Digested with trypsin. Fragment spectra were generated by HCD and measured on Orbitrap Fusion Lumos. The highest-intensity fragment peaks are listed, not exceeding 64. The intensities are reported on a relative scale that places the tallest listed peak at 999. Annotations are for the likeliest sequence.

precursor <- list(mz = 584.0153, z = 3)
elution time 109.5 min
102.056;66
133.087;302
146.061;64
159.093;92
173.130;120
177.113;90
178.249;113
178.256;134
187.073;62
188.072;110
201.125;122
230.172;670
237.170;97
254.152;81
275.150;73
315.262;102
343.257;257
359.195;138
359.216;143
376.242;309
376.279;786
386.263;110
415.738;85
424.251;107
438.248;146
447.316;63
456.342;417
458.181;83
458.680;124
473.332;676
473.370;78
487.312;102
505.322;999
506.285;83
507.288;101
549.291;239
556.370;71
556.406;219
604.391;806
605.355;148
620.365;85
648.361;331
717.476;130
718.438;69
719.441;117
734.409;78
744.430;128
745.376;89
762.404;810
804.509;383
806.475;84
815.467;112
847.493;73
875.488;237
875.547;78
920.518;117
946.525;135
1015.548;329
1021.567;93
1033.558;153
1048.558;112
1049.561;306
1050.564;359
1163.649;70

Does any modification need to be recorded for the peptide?
Yes. Reportable: a TMT 6/10/11-plex tag on the N-terminus, oxidation to kynurenine on W2 and a TMT 6/10/11-plex tag on K11.

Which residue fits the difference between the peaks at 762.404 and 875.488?
Measured gap 113.084 versus residue mass 113.084: a match to leucine or isoleucine (L/I).

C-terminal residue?
K, lysine.

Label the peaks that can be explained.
[(376.279, "y1"), (505.322, "y2"), (604.391, "y3"), (717.476, "y4"), (804.509, "y5"), (875.547, "y6"), (359.216, "b1"), (549.291, "b2"), (648.361, "b3"), (762.404, "b4"), (875.488, "b5"), (946.525, "b6"), (1033.558, "b7"), (487.312, "y2-H2O"), (745.376, "b4-NH3"), (1015.548, "b7-H2O"), (620.365, "a3"), (734.409, "a4"), (847.493, "a5"), (173.130, "int(SI-CO)"), (201.125, "int(SI)"), (102.056, "imm. E"), (159.093, "imm. W"), (230.172, "tag ion")]

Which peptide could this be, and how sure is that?
[+229.1629]-EW[+3.9949]VNLASIVEK[+229.1629]
Match confidence: 90%

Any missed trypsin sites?
No missed sites.

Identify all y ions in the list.
y1, y2, y3, y4, y5 and y6.